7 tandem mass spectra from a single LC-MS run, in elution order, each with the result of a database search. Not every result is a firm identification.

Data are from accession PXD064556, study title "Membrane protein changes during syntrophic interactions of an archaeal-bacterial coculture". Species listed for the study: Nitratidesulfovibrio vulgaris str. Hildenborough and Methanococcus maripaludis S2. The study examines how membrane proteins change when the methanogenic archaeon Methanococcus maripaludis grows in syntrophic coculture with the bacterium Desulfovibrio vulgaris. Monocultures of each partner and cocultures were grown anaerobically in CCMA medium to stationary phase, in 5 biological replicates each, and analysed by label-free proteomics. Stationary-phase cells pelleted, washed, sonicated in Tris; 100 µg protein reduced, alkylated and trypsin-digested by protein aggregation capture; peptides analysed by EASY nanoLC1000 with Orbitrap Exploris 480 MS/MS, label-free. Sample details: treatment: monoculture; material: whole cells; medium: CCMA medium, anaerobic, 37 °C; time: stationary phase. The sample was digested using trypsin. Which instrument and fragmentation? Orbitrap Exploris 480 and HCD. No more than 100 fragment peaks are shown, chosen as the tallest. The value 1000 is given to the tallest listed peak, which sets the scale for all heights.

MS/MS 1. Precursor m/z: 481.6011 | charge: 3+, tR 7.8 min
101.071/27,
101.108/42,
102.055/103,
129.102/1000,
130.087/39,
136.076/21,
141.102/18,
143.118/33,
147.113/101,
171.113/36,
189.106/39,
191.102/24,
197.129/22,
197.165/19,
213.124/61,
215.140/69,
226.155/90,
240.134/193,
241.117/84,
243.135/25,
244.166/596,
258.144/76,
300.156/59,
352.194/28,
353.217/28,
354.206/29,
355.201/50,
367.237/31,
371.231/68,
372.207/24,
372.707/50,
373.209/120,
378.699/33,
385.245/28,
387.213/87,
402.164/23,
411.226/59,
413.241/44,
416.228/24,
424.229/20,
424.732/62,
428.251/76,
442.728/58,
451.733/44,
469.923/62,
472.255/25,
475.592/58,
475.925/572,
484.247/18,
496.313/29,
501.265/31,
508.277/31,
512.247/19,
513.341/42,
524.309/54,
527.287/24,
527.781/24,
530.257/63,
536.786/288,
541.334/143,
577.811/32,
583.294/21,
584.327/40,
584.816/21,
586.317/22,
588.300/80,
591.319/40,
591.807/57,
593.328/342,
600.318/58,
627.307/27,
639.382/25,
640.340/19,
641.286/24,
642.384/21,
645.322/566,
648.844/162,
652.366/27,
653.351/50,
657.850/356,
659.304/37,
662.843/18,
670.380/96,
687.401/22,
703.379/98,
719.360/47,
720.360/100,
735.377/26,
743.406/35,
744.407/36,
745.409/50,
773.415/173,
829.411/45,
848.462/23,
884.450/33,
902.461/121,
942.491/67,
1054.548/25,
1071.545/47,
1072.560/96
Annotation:
y1 +K 147.113
y2 +P 244.166
y3 +E 373.209
y4 +Q 501.265
y5 +S 588.300
y6 +G 645.322
y7 +K 773.415
y7++ 387.213
y8 +E 902.461
y8++ 451.733
y9++ +I 508.277
y10 +G 1072.560
y10++ 536.786
y11++ +I 593.328
y12++ +E 657.850
b2 +KE 258.144
b3 +I 371.231
b4 +G 428.251
b5 +I 541.334
b6 +E 670.380
b11++ 600.318
b12++ +P 648.844
y1-H2O 129.102
y1-NH3 130.087
y2-H2O 226.155
y3-H2O 355.201
y6-H2O 627.307
y7-NH3++ 378.699
y8-H2O 884.450
y8-H2O++ 442.728
y10-H2O 1054.548
y10-H2O++ 527.781
y11-H2O++ 584.327
y11-NH3++ 584.816
b2-H2O 240.134
b2-NH3 241.117
b3-H2O 353.217
b3-NH3 354.206
b4-NH3 411.226
b5-NH3 524.309
b6-H2O 652.366
b6-NH3 653.351
b10-NH3++ 527.287
b11-H2O++ 591.319
b11-NH3++ 591.807
a1 101.108
a5 513.341
a6 642.384
precursor-H2O+++ 475.592
precursor-NH3+++ 475.925
internal IG-CO 143.118
internal IG 171.113
internal EI-CO 215.140
internal EI 243.135
internal EIG 300.156
internal GSQE 402.164
internal EIGI 413.241
imm Q 101.071
imm E 102.055
Rank 1: KEIGIEKGSQEPK, 75% / KELGIEKGSQEPK, 25%

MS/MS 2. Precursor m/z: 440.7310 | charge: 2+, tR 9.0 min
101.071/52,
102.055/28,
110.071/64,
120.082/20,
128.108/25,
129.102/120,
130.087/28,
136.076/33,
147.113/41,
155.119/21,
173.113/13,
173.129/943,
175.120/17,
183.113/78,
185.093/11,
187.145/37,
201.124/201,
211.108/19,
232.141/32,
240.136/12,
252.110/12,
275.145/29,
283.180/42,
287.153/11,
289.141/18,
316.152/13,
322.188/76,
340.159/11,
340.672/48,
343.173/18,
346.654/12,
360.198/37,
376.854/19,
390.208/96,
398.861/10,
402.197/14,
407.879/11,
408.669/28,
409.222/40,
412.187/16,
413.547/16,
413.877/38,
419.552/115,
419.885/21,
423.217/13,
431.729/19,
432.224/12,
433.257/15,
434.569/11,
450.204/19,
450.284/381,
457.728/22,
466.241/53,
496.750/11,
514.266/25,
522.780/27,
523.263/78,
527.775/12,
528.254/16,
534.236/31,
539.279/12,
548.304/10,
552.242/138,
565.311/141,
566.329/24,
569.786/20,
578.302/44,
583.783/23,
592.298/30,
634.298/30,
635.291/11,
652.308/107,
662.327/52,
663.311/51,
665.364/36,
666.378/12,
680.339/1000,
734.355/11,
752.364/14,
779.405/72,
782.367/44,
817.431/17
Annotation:
y1 +K 147.113
y3 +FR 450.284
y4 +D 565.311
y5 +D 680.339
y5++ 340.672
y6 +V 779.405
y6++ 390.208
b2 +TV 201.124
b3 +D 316.152
b6 +DFR 734.355
y1-H2O 129.102
y1-NH3 130.087
y3-NH3 433.257
y5-H2O 662.327
y5-NH3 663.311
b2-H2O 183.113
a2 173.129
precursor-H2O++ 431.729
internal DDFR 534.236
imm F 120.082
Rank 1: TVDDFRK, 99%
Matched intensity: 65%
Taxon: Methanococcus maripaludis
Stretches of unproven order: F5-R6

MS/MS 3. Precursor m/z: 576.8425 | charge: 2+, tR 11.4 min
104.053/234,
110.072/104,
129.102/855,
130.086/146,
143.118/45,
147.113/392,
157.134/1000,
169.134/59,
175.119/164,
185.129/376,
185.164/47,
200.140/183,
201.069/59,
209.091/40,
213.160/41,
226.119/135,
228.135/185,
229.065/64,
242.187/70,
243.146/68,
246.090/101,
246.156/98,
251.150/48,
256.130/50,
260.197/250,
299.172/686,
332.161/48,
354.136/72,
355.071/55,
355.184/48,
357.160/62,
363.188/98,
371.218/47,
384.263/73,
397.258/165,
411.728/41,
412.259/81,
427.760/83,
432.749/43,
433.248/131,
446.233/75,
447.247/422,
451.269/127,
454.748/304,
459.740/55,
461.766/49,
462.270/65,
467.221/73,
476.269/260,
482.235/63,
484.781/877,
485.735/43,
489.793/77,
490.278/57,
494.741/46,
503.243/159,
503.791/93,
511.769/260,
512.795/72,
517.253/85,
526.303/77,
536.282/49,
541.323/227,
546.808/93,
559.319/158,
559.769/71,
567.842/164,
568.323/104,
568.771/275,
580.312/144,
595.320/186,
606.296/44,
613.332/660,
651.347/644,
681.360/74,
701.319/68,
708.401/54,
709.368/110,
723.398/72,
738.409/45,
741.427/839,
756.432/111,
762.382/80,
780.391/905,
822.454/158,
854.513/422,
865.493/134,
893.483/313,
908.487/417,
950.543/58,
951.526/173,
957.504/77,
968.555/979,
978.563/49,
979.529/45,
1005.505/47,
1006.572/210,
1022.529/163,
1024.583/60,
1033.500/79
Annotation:
y1 +K 147.113
y2 +L 260.197
y3 +H 397.258
y4 +E 526.303
y5 +S 613.332
y6 +K 741.427
y6++ 371.218
y7 +L 854.513
y7++ 427.760
y8 +N 968.555
y8++ 484.781
y9++ +I 541.323
b2 +AI 185.129
b3 +N 299.172
b4 +L 412.259
b7 +KSE 756.432
b8 +H 893.483
b8++ 447.247
b9 +L 1006.572
b9++ 503.791
y1-H2O 129.102
y1-NH3 130.086
y2-H2O 242.187
y5-H2O 595.320
y8-H2O 950.543
y8-NH3 951.526
y8-NH3++ 476.269
a2 157.134
a4 384.263
a8 865.493
precursor-H2O++ 567.842
precursor-NH3++ 568.323
internal IN-CO 200.140
internal IN 228.135
internal HL 251.150
internal KSEH 482.235
imm H 110.072
Rank 1: AINLKSEHLK, 99%
Matched intensity: 60%
Taxon: Methanococcus maripaludis
Stretches of unproven order: none
Probably mixed in: MNKEAEYIR/2 at m/z 577.29, with y1 175.119, b2 246.090, y3 451.269, y4 580.312, y5 651.347, y6 780.391, y7 908.487, y8 1022.529

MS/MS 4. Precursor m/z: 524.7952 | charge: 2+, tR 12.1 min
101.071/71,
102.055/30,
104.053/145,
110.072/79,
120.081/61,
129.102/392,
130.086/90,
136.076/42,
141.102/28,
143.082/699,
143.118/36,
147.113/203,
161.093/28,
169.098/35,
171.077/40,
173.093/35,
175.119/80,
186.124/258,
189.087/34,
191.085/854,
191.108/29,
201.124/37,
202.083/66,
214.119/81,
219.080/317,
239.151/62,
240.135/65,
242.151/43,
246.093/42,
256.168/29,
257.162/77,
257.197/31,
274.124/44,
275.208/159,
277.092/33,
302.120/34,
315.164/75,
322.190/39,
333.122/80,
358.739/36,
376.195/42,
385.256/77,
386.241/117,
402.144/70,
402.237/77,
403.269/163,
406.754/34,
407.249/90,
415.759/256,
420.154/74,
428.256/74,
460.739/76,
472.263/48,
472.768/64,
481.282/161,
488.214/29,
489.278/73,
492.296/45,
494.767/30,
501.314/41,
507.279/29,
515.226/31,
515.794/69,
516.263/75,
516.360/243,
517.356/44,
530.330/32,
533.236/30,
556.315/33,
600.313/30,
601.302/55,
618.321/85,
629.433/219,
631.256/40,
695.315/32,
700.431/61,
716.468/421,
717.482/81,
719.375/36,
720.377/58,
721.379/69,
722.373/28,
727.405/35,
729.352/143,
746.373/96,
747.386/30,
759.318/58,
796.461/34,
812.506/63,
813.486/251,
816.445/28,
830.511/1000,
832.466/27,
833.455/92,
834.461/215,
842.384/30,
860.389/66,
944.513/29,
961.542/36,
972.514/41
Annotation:
y1 +K 147.113
y2 +K 275.208
y3 +Q 403.269
y4 +I 516.360
y5 +L 629.433
y6 +S 716.468
y6++ 358.739
y7 +N 830.511
y7++ 415.759
y8 +M 961.542
y8++ 481.282
b2 +SM 219.080
b3 +N 333.122
b4 +S 420.154
b5 +L 533.236
y1-H2O 129.102
y1-NH3 130.086
y2-H2O 257.197
y3-H2O 385.256
y3-NH3 386.241
y7-H2O 812.506
y7-NH3 813.486
y7-H2O++ 406.754
y7-NH3++ 407.249
y8-NH3 944.513
y8-NH3++ 472.768
b4-H2O 402.144
b5-H2O 515.226
a2 191.085
precursor-H2O++ 515.794
internal SL 201.124
internal NS 202.083
internal IQ 242.151
internal MN 246.093
internal QK 257.162
internal NSL 315.164
imm Q 101.071
imm M 104.053
Rank 1: SMNSLIQKK, 99%
Matched intensity: 60%
Taxon: Methanococcus maripaludis
Stretches of unproven order: none

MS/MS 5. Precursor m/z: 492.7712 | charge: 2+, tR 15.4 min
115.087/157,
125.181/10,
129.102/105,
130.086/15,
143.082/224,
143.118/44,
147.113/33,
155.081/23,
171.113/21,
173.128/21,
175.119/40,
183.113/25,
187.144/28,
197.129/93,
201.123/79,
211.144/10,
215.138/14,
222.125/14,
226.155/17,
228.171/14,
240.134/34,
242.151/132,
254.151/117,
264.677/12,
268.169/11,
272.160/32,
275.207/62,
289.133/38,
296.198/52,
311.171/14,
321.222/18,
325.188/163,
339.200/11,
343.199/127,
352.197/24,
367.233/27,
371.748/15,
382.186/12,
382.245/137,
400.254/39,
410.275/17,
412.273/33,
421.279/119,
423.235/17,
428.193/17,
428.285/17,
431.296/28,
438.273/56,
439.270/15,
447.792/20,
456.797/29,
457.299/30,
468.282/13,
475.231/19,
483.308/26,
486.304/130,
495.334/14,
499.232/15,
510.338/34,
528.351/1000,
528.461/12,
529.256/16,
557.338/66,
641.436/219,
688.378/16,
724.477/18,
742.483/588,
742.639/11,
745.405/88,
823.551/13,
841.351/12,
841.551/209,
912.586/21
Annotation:
y1 +R 175.119
y4 +PLT 486.304
y5 +A 557.338
y6 +M 688.378
y7 +G 745.405
b2 +[Gln->pyro-Glu]-QK 240.134
b4 +GM 428.193
b5 +A 499.232
b2-H2O 222.125
Rank 1: [Gln->pyro-Glu]-QKGMAPLTR, 90%
Matched intensity: 8%
Taxon: Methanococcus maripaludis
Stretches of unproven order: Q1-K2, P6-T8
Probably mixed in: AAVTIPGVKK/2 at m/z 492.32, with b2 143.082, y1 147.113, b3 242.151, y2 275.207, b4 343.199, y4 431.296, y5 528.351, y6 641.436, y7 742.483, y8 841.551, y9 912.586

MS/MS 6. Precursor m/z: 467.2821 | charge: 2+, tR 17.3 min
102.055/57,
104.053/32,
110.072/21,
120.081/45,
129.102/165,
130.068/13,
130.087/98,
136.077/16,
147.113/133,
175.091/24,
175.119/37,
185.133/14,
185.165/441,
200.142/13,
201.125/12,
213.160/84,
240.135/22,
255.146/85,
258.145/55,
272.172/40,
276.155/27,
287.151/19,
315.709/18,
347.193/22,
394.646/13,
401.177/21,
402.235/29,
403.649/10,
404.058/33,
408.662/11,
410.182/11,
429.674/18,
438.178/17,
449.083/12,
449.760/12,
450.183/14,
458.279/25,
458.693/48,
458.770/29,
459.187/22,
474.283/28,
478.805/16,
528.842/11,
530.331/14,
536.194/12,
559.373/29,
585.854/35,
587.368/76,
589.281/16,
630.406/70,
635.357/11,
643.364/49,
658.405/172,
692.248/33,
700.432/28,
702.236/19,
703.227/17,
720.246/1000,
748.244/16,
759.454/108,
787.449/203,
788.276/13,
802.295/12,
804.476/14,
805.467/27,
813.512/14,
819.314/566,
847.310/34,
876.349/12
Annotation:
y1 +K 147.113
y2 +E 276.155
y3 +A 347.193
b4 474.283
b5 +L 587.368
b6 +A 658.405
b7 +E 787.449
y1-H2O 129.102
y1-NH3 130.087
y2-H2O 258.145
b2-NH3 287.151
a5 559.373
a6 630.406
a7 759.454
precursor-H2O++ 458.279
precursor-NH3++ 458.770
imm E 102.055
imm F 120.081
Rank 1: FRGLLAEK, 98%
Matched intensity: 30%
Taxon: Methanococcus maripaludis
Stretches of unproven order: F1-L4

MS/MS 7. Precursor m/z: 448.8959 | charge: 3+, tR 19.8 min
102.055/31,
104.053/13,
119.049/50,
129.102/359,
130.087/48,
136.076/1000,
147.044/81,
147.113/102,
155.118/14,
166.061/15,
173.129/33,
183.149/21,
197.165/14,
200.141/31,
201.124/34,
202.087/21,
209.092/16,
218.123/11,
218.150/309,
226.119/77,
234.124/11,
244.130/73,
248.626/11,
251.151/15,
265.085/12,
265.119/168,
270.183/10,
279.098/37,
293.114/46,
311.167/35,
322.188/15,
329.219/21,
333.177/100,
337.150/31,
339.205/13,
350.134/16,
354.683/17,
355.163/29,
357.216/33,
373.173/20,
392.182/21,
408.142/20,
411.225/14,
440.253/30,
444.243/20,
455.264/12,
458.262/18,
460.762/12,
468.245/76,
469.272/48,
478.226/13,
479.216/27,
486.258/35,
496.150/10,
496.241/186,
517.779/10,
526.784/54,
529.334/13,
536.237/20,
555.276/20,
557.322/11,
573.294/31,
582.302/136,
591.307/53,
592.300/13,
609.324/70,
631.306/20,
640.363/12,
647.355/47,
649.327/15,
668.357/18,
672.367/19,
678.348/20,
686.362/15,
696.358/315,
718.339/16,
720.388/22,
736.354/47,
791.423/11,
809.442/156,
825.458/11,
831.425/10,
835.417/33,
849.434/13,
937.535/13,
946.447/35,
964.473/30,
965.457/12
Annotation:
y1 +K 147.113
y2 +A 218.150
y3 +D 333.177
y4 +Y 496.241
y4++ 248.626
y5 +L 609.324
y6 +S 696.358
y7 +I 809.442
y8 +K 937.535
y8++ 469.272
y9++ +D 526.784
y10++ +E 591.307
b2 +YE 293.114
b3 +D 408.142
b4 +K 536.237
b6 +IS 736.354
b7 +L 849.434
y1-H2O 129.102
y1-NH3 130.087
y2-H2O 200.141
y2-NH3 201.124
y4-H2O 478.226
y4-NH3 479.216
y5-NH3 592.300
y6-H2O 678.348
y8-NH3++ 460.762
y9-H2O++ 517.779
y10-H2O++ 582.302
b5-H2O 631.306
b6-H2O 718.339
b7-H2O 831.425
a2 265.119
internal DK 244.130
internal YD 279.098
internal KIS 329.219
internal YDA 350.134
internal EDK-H2O 355.163
internal DKI 357.216
internal EDK 373.173
internal LYD 392.182
internal DKIS 444.243
internal EDKI 486.258
imm E 102.055
imm Y 136.076
Rank 1: YEDKISLYDAK, 99%
Matched intensity: 79%
Taxon: Methanococcus maripaludis
Stretches of unproven order: none